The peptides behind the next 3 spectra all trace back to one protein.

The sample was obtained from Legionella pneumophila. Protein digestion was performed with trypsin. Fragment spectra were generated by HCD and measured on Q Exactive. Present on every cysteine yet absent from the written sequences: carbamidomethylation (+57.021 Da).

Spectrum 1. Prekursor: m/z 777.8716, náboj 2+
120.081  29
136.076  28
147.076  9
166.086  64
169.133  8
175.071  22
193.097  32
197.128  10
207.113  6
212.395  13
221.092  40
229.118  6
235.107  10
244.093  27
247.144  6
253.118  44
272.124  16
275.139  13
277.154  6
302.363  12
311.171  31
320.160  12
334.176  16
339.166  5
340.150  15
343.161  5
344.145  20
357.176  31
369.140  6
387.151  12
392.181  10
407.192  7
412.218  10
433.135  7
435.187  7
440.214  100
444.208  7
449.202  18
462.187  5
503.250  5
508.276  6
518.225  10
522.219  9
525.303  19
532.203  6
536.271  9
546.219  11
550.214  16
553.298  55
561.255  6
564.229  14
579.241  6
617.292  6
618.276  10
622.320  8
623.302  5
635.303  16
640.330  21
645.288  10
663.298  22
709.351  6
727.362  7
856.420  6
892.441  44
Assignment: GYLDDVPVNEISSF
Conf.: almost certain
Labelled peaks:
166.086: y1
253.118: y2
340.150: y3
892.441: y8
221.092: b2
334.176: b3
449.202: b4
564.229: b5
663.298: b6
235.107: y2-H2O
546.219: b5-H2O
645.288: b6-H2O
193.097: a2
635.303: a6
311.171: int PVN
339.166: int NEI-H2O
343.161: int VNE
344.145: int LDD
357.176: int NEI
392.181: int YLD
440.214: int PVNE
444.208: int NEIS
553.298: int PVNEI
640.330: int PVNEIS
120.081: immonium F
136.076: immonium Y

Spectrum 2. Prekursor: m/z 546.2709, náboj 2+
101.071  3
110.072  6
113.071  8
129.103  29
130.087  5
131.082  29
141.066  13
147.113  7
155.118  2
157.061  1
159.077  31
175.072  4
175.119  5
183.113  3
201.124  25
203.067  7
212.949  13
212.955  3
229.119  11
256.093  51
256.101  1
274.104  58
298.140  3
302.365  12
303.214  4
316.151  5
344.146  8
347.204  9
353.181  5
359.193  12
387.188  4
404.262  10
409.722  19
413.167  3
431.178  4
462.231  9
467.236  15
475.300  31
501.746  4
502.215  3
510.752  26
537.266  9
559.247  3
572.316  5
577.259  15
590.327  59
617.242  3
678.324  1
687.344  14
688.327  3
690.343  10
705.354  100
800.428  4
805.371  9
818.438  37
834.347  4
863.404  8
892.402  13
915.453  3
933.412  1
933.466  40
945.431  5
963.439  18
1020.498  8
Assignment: ASDLDDATRK
Conf.: almost certain
Labelled peaks:
147.113: y1
303.214: y2
404.262: y3
475.300: y4
590.327: y5
705.354: y6
353.181: y6++
818.438: y7
409.722: y7++
933.466: y8
467.236: y8++
1020.498: y9
510.752: y9++
159.077: b2
274.104: b3
387.188: b4
502.215: b5
617.242: b6
945.431: b9
129.103: y1-H2O
130.087: y1-NH3
572.316: y5-H2O
687.344: y6-H2O
688.327: y6-NH3
800.428: y7-H2O
915.453: y8-H2O
501.746: y9-H2O++
141.066: b2-H2O
256.093: b3-H2O
131.082: a2
359.193: a4
537.266: precursor-H2O++
175.072: int SD-CO
201.124: int DL-CO
203.067: int SD
229.119: int DL
298.140: int SDL-H2O
316.151: int SDL
344.146: int DLD
431.178: int SDLD

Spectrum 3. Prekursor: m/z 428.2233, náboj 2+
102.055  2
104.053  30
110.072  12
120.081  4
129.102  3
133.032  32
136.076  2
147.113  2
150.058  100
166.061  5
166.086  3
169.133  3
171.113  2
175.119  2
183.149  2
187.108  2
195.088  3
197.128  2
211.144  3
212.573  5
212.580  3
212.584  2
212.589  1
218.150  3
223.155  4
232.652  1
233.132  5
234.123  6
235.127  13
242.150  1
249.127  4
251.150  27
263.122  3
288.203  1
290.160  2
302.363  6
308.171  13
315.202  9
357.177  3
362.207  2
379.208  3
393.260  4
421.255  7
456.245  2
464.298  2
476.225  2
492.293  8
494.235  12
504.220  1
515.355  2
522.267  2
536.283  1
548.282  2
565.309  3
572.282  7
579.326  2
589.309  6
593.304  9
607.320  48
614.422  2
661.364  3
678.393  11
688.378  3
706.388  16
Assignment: LHGLADVM
Conf.: almost certain
Labelled peaks:
150.058: y1
249.127: y2
251.150: b2
308.171: b3
421.255: b4
492.293: b5
607.320: b6
706.388: b7
290.160: b3-H2O
589.309: b6-H2O
688.378: b7-H2O
223.155: a2
393.260: a4
464.298: a5
579.326: a6
678.393: a7
171.113: int GL
195.088: int HG
242.150: int GLA
357.177: int GLAD
379.208: int HGLA
104.053: immonium M
110.072: immonium H

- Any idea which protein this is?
  ATP synthase subunit alpha 2 (atpA2, Q5ZR99).

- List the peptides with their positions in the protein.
  LHGLADVM (45-52), ASDLDDATRK (414-423), GYLDDVPVNEISSF (458-471).

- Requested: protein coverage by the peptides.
  32 of its 517 residues (6%).